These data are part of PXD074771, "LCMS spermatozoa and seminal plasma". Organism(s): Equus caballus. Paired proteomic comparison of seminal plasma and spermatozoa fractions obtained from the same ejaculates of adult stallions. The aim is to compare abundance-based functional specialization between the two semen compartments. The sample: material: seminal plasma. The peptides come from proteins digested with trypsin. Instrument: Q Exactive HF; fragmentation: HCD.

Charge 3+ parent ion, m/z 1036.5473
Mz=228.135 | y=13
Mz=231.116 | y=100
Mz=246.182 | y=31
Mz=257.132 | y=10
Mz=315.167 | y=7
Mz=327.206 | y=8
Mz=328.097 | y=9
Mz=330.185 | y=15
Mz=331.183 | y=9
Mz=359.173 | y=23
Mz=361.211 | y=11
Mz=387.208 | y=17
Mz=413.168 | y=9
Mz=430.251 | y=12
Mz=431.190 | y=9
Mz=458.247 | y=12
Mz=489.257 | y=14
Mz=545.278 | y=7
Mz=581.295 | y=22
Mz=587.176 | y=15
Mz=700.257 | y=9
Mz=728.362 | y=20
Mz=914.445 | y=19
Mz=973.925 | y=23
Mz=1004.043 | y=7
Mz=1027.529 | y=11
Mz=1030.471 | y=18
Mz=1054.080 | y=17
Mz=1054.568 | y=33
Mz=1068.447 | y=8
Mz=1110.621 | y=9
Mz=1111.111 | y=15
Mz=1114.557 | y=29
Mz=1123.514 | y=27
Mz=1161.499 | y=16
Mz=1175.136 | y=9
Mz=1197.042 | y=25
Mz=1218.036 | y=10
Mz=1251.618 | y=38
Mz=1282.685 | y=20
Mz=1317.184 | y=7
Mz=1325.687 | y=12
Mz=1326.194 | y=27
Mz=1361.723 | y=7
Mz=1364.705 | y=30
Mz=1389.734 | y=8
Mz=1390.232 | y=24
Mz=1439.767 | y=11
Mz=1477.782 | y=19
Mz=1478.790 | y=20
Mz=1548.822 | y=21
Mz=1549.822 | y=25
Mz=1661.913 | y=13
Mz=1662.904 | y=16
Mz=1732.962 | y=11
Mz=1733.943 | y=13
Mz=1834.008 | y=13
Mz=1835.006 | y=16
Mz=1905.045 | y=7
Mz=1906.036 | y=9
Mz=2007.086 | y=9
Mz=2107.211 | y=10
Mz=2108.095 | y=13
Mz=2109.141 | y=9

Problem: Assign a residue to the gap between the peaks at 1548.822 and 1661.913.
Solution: The match is leucine or isoleucine (L/I): gap 113.091, residue mass 113.084.

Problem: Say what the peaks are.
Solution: {"y2 +VK": 246.182, "y3 +D": 361.211, "y5 +GY": 581.295, "y6 +F": 728.362, "y7 +W": 914.445, "y8 +L": 1027.529, "y9 +S": 1114.557, "y10 +H": 1251.618, "y11 +I": 1364.705, "y12 +I": 1477.782, "y13 +A": 1548.822, "y14 +L": 1661.913, "y15 +A": 1732.962, "y16 +T": 1834.008, "y17 +A": 1905.045, "y19^2+ +TT": 1054.080, "y20^2+ +I": 1110.621, "y25^2+": 1325.687, "y27^2+ +GA": 1389.734, "b2 +MV": 231.116, "b3 +V": 330.185, "b4 +G": 387.208, "b5 +A": 458.247, "b6 +S": 545.278, "y25-NH3^2+": 1317.184, "a5": 430.251, "int. VGA": 228.135, "int. VGAS": 315.167, "int. VVGA": 327.206, "y25^2+ isotope": 1326.194, "y27^2+ isotope": 1390.232, "y12 isotope": 1478.790, "y13 isotope": 1549.822, "y14 isotope": 1662.904, "y16 isotope": 1835.006, "y17 isotope": 1906.036}

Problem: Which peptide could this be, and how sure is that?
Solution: MVVGASGGTQITTATALAIIHSLWFGYDVK
Certainty: near certain

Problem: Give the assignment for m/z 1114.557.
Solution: Peak at m/z 1114.557, assigned y9: the last 9 residues (SLWFGYDVK), charge 1+.

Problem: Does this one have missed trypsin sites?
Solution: None.